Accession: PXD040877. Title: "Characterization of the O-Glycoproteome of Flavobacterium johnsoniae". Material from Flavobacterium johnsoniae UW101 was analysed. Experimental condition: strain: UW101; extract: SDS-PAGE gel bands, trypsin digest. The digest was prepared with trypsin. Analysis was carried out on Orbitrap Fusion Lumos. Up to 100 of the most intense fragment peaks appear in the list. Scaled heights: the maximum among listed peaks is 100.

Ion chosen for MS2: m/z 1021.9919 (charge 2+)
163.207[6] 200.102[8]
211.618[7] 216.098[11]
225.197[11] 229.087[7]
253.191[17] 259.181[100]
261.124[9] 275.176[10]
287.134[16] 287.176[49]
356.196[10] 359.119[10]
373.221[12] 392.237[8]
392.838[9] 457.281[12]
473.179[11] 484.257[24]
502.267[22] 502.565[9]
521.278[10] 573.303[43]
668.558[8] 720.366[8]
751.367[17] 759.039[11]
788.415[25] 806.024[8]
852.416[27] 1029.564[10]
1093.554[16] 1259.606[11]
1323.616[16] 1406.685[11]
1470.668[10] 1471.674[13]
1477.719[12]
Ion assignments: 200.102 [int(QA)]; 216.098 [int(SQ)]; 259.181 [a2]; 287.134 [int(SQA)]; 287.176 [b2]; 356.196 [b3-H2O]; 359.119 [int(DDGA)]; 457.281 [y4-CH4SO]; 484.257 [b4-H2O]; 502.267 [b4]; 521.278 [y4]; 573.303 [b5]; 720.366 [b6]; 751.367 [y6]; 788.415 [y7-CH4SO]; 852.416 [y7]; 1029.564 [y10-CH4SO]; 1093.554 [y10]; 1259.606 [y12-CH4SO]; 1323.616 [y12]; 1406.685 [y13-CH4SO]; 1470.668 [y13]; 1471.674 [y13 13C]; 1477.719 [y14-CH4SO]
Candidate: (+26)-LFSQAFDDGAITTENM(ox)LK
Probability: 40%
Other candidates: anything else (60%)
Neutral mass: 2041.969 Da